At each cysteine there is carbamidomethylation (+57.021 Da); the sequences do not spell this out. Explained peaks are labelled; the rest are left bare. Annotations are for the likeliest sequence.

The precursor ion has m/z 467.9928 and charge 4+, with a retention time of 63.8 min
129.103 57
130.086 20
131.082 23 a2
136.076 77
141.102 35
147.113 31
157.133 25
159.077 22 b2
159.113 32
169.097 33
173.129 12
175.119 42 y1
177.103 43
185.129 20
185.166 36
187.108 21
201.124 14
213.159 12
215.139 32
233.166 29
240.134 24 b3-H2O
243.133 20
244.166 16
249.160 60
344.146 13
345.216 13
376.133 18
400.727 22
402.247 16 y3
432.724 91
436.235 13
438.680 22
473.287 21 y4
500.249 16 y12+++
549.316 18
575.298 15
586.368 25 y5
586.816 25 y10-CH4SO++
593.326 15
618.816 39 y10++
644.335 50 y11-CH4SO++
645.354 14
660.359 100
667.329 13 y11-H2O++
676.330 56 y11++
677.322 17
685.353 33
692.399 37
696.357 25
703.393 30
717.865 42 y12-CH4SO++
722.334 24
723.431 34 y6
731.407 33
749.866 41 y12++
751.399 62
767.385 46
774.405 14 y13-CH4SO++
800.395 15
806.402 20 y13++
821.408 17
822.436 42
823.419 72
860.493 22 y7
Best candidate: ASVLFDTM(+15.99)QHHLALNR, probability 99%
PTMs: oxidation on M8
Formula: C81H129N25O24S
Calculated monoisotopic mass: 1867.9363 Da
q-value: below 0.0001
Residues the ladder does not order: A1-S2, T7-Q9, L14-N15

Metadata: This one is from Homo sapiens. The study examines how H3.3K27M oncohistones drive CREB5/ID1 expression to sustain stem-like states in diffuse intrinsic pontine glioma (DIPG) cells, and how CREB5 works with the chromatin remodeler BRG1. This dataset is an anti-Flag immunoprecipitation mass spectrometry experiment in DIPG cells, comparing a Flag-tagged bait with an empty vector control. Conditions of this sample: material: cells; extract: anti-Flag immunoprecipitation. Protease used: trypsin. Peptides were fragmented with HCD and the spectra were recorded on Q Exactive HF.